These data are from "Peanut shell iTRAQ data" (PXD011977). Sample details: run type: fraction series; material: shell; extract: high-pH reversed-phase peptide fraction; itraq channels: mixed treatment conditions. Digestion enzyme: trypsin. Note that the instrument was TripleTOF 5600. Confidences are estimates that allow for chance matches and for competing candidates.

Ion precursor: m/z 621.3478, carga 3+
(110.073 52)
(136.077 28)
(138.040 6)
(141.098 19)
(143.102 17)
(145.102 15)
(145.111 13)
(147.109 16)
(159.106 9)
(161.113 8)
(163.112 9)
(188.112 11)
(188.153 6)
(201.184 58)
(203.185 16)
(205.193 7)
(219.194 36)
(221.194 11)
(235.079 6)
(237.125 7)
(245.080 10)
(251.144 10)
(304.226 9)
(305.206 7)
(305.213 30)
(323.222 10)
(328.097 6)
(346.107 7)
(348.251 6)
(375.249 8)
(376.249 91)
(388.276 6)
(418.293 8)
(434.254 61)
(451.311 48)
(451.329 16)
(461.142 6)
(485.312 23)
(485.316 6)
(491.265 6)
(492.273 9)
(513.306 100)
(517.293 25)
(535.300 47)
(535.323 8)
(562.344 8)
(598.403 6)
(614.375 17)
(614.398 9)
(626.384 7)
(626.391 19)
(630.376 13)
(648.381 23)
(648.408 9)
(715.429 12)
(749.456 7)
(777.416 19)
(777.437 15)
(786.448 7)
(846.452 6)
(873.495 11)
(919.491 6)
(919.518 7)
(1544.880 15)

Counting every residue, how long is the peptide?
It contains 11 residues.

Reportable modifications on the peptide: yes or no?
Yep: an iTRAQ 8-plex tag on the N-terminus and an iTRAQ 8-plex tag on K8.

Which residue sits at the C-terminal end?
A, that is, alanine.

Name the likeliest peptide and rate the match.
[iTRAQ8plex]-AHILEDEK[iTRAQ8plex]VEA
Chance of being right: 0.95
Other possibilities: nothing close

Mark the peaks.
b2 = 513.31, b1 = 376.25, imm(H) = 110.07, whole tag = 305.21, a2 = 485.31, b3 = 626.39, b8 = 1544.88, b6(2+) = 492.27, a1 = 348.25